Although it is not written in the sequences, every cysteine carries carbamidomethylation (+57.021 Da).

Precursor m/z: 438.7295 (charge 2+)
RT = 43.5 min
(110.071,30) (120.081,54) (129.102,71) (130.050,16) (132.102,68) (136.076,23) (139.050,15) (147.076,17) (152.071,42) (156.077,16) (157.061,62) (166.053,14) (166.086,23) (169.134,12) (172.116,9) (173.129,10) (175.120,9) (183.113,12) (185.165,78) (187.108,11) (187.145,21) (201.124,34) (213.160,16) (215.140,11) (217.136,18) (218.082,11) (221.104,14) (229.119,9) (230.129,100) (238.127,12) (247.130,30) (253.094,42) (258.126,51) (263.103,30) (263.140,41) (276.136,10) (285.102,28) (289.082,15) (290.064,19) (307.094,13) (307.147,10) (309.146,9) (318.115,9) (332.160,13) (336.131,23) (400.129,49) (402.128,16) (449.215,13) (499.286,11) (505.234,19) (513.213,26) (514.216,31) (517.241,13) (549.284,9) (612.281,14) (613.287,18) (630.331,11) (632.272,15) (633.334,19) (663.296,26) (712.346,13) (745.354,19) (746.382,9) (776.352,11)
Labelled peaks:
132.10	y1
229.12	y2-H2O
247.13	y2
449.22	y4
499.29	b5
630.33	b6
745.35	b7
Proposed peptides:
1. LKGEAMDL (50%)
Neutral mass: 875.444 Da

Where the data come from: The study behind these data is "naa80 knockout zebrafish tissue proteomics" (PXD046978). The material is from Danio rerio. Sample details: material: gut; genotype: wild type. The proteins were cleaved with trypsin. Mass spectrometer: Orbitrap Exploris 480. Fragmentation method: HCD.